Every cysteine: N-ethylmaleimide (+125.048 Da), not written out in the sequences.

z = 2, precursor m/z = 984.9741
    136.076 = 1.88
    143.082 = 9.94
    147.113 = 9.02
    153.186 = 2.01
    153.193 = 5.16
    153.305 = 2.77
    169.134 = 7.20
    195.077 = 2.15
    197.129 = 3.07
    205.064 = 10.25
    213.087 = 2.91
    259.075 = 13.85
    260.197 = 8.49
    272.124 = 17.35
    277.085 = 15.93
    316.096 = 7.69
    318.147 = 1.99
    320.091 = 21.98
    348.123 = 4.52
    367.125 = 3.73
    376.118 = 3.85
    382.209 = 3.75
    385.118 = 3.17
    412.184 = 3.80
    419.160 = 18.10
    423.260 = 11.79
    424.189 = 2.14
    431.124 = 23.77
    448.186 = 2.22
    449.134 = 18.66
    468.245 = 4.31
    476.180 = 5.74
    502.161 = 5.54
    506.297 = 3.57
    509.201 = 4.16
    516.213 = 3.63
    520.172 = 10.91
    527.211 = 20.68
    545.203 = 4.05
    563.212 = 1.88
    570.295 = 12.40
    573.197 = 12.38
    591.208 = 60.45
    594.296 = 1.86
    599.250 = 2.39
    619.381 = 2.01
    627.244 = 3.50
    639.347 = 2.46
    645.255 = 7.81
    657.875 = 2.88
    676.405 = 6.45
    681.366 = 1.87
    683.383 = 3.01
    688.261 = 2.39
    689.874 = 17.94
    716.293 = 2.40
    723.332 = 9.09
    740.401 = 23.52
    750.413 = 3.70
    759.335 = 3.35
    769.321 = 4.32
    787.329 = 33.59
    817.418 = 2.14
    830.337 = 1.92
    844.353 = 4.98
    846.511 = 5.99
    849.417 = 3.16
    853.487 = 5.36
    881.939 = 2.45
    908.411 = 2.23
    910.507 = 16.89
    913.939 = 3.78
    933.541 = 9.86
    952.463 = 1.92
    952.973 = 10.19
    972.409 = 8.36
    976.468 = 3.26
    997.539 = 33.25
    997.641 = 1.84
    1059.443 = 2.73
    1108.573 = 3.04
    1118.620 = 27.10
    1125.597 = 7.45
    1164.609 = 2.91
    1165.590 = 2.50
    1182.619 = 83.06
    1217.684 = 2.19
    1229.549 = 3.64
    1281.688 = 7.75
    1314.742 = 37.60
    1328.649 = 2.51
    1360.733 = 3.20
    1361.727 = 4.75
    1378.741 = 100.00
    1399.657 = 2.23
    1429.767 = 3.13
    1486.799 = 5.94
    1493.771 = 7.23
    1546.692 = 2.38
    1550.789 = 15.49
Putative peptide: AAEM[Oxidation]GDPVGQSGLGLM[Oxidation]YLK
Reliability: 0.99
Alternatives: none found
Elemental formula: C84H137N21O29S2
Monoisotopic mass: 1967.9333 Da
Intensity explained: 88%
Cleavages seen: 17 of 18
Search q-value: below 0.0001
Protein's organism: Drosophila melanogaster
Order not shown by the fragments: none
Fragment annotation: y(1) 147.11, y(2) 260.20, y(3) 423.26, y(4) 570.30, y(5) 683.38, y(6) 740.40, y(7) 853.49, y(8) 910.51, y(9) 997.54, y(10) 1125.60, y(11) 1182.62, y(12) 1281.69, y(13) 1378.74, y(13)^2+ 689.87, y(14) 1493.77, y(15) 1550.79, y(16)^2+ 849.42, y(17)^2+ 913.94, b(2) 143.08, b(3) 272.12, b(4) 419.16, b(5) 476.18, b(6) 591.21, b(7) 688.26, b(8) 787.33, b(9) 844.35, b(10) 972.41, b(11) 1059.44, b(13) 1229.55, b(15) 1399.66, b(16) 1546.69, y(4)-CH4SO 506.30, y(5)-CH4SO 619.38, y(6)-CH4SO 676.41, y(8)-CH4SO 846.51, y(9)-CH4SO 933.54, y(10)-NH3 1108.57, y(11)-CH4SO 1118.62, y(11)-H2O 1164.61, y(11)-NH3 1165.59, y(12)-CH4SO 1217.68, y(13)-CH4SO 1314.74, y(13)-H2O 1360.73, y(13)-CH4SO^2+ 657.88, y(13)-NH3^2+ 681.37, y(14)-CH4SO 1429.77, y(15)-CH4SO 1486.80, y(16)-CH4SO^2+ 817.42, y(17)-CH4SO^2+ 881.94, b(5)-CH4SO 412.18, b(6)-CH4SO 527.21, b(6)-H2O 573.20, b(8)-CH4SO 723.33, b(8)-H2O 769.32, b(10)-CH4SO 908.41, a(5) 448.19, a(6) 563.21, a(8) 759.34, prec-CH4SO^2+ 952.97, prec-NH3^2+ 976.47, int. PV-CO 169.13, int. PV 197.13, int. M[Oxidation]G 205.06, int. DP 213.09, int. EM[Oxidation]-H2O 259.08, int. EM[Oxidation] 277.09, int. GLM[Oxidation] 318.15, int. M[Oxidation]GD 320.09, int. AEM[Oxidation] 348.12, int. PVGQ 382.21, int. LM[Oxidation]Y 424.19, int. EM[Oxidation]GD 449.13, imm Y 136.08, y(13)-H2O isotope 1361.73

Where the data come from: The sample comes from Drosophila melanogaster. Sample conditions: strain: S2R+; material: cells; genotype: control knockdown (lacZ dsRNA). Protein cleavage by trypsin. Precursors were fragmented using HCD; instrument: Q Exactive Plus.